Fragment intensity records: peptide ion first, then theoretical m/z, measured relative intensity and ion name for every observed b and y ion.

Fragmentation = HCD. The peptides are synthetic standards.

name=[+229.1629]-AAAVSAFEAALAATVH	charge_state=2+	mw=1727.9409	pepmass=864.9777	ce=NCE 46
# ProductMz,rel_int,label
156.077,9999,y1
255.145,1300,y2
301.207,1899,b1
356.193,300,y3
372.244,3200,b2
427.230,100,y4
443.282,5297,b3
542.350,3899,b4
629.382,3999,b5
700.419,8197,b6
847.488,2099,b7
976.530,1700,b8
1047.567,1100,b9
1118.604,600,b10

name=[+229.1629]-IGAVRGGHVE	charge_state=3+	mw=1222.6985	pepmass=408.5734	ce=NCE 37
# ProductMz,rel_int,label
148.060,2800,y1
247.129,1100,y2
343.254,1300,b1
363.745,1200,b5^2+
392.256,600,b6^2+
400.276,1400,b2
420.766,9198,b7^2+
471.313,3501,b3
489.296,9999,b8^2+
570.381,1500,b4
840.525,3100,b7
881.459,800,y9

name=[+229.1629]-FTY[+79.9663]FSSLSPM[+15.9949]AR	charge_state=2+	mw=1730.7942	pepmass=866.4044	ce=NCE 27
# ProductMz,rel_int,label
175.119,5000,y1
246.156,1999,y2
377.239,9799,b1
478.286,3000,b2
490.244,9999,y4
577.276,9599,y5
690.360,1700,y6
721.316,2199,b3
777.392,1100,y7
864.424,2900,y8
868.384,2900,b4
955.416,1700,b5
1011.493,1899,y9
1042.448,1100,b6
1155.532,4599,b7
1242.565,3601,b8
1254.522,1500,y10
1355.570,5097,y11
1557.690,1400,b11

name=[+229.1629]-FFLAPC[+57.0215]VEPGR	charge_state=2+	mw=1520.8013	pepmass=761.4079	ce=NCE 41
# ProductMz,rel_int,label
175.119,3601,y1
232.140,300,y2
329.193,9999,y3
377.239,6201,b1
524.307,6801,b2
557.304,500,y5
637.391,5600,b3
708.428,5698,b4
717.335,300,y6
814.388,2400,y7
885.425,1500,y8
965.512,700,b6
998.509,1000,y9
1064.580,100,b7
1145.577,1200,y10
1193.623,200,b8

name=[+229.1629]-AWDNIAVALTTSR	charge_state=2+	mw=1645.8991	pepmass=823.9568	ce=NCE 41
# ProductMz,rel_int,label
175.119,4399,y1
262.151,1500,y2
301.207,8998,b1
363.199,1000,y3
464.246,1100,y4
577.330,1200,y5
602.314,8598,b3
648.367,1899,y6
716.357,9999,b4
747.436,2700,y7
818.473,3200,y8
829.441,4699,b5
900.478,8100,b6
931.557,1400,y9
999.546,2500,b7
1045.600,7402,y10
1070.583,2500,b8
1160.627,2099,y11
1183.667,200,b9
1346.706,2400,y12
1472.795,1000,b12

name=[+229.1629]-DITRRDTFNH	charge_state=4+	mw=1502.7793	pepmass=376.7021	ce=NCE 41
# ProductMz,rel_int,label
156.077,8700,y1
270.120,800,y2
291.182,1100,b5^3+
329.524,3601,b6^3+
345.197,9999,b1
358.219,800,b4^2+
363.207,500,b7^3+
417.188,100,y3
436.269,200,b5^2+
450.244,100,b9^3+
458.281,1300,b2
493.783,200,b6^2+
544.307,100,b7^2+
559.329,300,b3
715.430,100,b4

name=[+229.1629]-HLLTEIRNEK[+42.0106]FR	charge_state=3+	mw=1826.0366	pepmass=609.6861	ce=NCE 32
# ProductMz,rel_int,label
175.119,2199,y1
322.187,200,y2
367.229,1200,b1
412.247,700,b5^2+
480.313,1200,b2
492.293,800,y3
502.785,9999,y7^2+
546.840,800,b7^2+
593.397,800,b3
617.831,300,y9^2+
621.336,200,y4
668.383,1000,b9^2+
674.373,300,y10^2+
694.445,500,b4
730.915,1500,y11^2+
735.378,1000,y5
753.435,1300,b10^2+
823.488,2600,b5
826.970,1600,b11^2+

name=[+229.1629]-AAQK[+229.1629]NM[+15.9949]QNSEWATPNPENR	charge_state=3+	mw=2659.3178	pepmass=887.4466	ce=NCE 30
# ProductMz,rel_int,label
175.119,2300,y1
289.162,5297,y2
301.207,1600,b1
363.680,400,y6^2+
372.244,1100,b2
414.204,400,y7^2+
429.284,1200,b4^2+
486.306,1400,b5^2+
500.303,800,b3
515.257,3200,y4
559.823,1200,b6^2+
623.853,1899,b7^2+
680.874,2400,b8^2+
724.390,1800,b9^2+
726.353,9999,y6
788.911,5898,b10^2+
827.401,4499,y7
881.951,1700,b11^2+
898.438,5297,y8
917.470,4799,b12^2+
967.993,5600,b13^2+
971.604,500,b5
1073.541,1999,b15^2+
1081.018,500,y16^2+
1084.517,5297,y9
1145.048,400,y17^2+
1180.566,800,y18^2+
1186.589,900,b17^2+
1213.560,2300,y10
1243.610,1200,b18^2+
1300.592,2400,y11
1414.635,1500,y12
1542.693,500,y13

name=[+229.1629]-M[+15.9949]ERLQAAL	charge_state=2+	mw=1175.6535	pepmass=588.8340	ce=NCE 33
# ProductMz,rel_int,label
132.102,4099,y1
203.139,6899,y2
274.176,1100,y3
377.206,1400,b1
402.235,500,y4
452.250,3401,b5^2+
487.768,5000,b6^2+
506.248,1700,b2
523.287,9999,b7^2+
662.349,300,b3
671.420,2099,y6
775.433,300,b4
800.462,2600,y7